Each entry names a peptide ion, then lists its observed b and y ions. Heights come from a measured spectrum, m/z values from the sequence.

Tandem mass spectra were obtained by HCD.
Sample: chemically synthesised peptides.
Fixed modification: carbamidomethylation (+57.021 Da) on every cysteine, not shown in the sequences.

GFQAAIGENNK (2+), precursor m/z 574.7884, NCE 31
147.113 189 y1
205.097 309 b2
261.156 115 y2
333.156 475 b3
337.677 29 y6^2
375.199 185 y3
404.193 284 b4
475.230 234 b5
504.241 101 y4
561.263 999 y5
588.314 37 b6
674.347 701 y6
745.384 651 y7
816.421 754 y8
944.480 147 y9

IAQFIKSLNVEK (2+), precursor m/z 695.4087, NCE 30
147.113 314 y1
185.128 241 b2
276.155 210 y2
313.187 612 b3
375.224 51 y3
409.243 46 y7^2
460.255 412 b4
489.267 61 y4
539.319 226 y9^2
573.340 165 b5
602.351 61 y5
603.348 531 y10^2
638.867 999 y11^2
689.383 518 y6
788.466 81 b7
817.478 851 y7
930.562 700 y8
1015.594 164 b9
1077.630 707 y9
1114.662 71 b10
1205.689 133 y10
1243.704 66 b11
1276.726 40 y11

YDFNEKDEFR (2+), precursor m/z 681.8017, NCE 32
175.119 216 y1
279.098 532 b2
322.187 363 y2
347.680 34 y5^2
412.201 41 y6^2
426.166 82 b3
451.230 383 y3
469.222 278 y7^2
540.209 47 b4
542.757 999 y8^2
566.257 490 y4
600.270 519 y9^2
669.251 59 b5
694.352 595 y5
823.394 442 y6
912.373 49 b7
937.437 489 y7
1041.416 32 b8
1084.506 282 y8
1199.533 131 y9

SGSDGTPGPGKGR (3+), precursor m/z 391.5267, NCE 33
145.061 309 b2
175.119 597 y1
232.140 97 y2
257.658 389 y5^2
286.169 156 y6^2
334.696 999 y7^2
360.235 24 y3
385.219 42 y8^2
417.257 206 y4
471.244 118 y10^2
514.310 303 y5
514.760 32 y11^2
571.331 404 y6
668.384 995 y7
826.453 42 y9

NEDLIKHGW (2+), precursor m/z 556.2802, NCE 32
205.097 307 y1
244.093 577 b2
262.119 340 y2
359.120 592 b3
377.224 98 y6^2
399.178 999 y3
434.737 210 y7^2
472.204 212 b4
499.259 189 y8^2
527.273 521 y4
640.357 412 y5
753.441 345 y6
850.442 79 b7
868.468 851 y7
907.463 100 b8
997.510 99 y8

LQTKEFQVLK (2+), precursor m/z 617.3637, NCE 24
147.113 234 y1
242.150 628 b2
260.197 214 y2
343.198 156 b3
359.265 72 y3
438.235 58 b7^2
446.269 11 y7^2
471.293 15 b4
487.324 38 y4
487.769 137 b8^2
496.792 338 y8^2
544.311 54 b9^2
560.822 276 y9^2
600.335 262 b5
634.392 99 y5
747.404 44 b6
763.435 257 y6
875.462 87 b7
891.530 249 y7
974.531 231 b8
992.578 999 y8
1087.615 186 b9

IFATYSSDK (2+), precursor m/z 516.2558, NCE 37
147.113 999 y1
261.160 193 b2
349.172 327 y3
436.204 719 y4
599.267 425 y5
700.315 431 y6
771.352 731 y7
918.420 315 y8

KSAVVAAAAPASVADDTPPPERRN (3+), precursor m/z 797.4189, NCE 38
133.061 207 y1
216.134 308 b2
287.171 322 b3
289.162 128 y2
384.709 136 y6^2
386.240 402 b4
433.236 303 y7^2
445.263 274 y3
483.759 999 y8^2
485.308 184 b5
541.273 795 y9^2
556.345 129 b6
627.382 72 b7
768.411 166 y6
769.457 138 b9
811.400 512 y15^2
846.919 171 y16^2
865.464 327 y7
882.437 246 y17^2
917.956 415 y18^2
953.474 559 y19^2
966.512 432 y8
1003.008 367 y20^2
1052.543 114 y21^2
1081.538 220 y9
1131.577 122 y23^2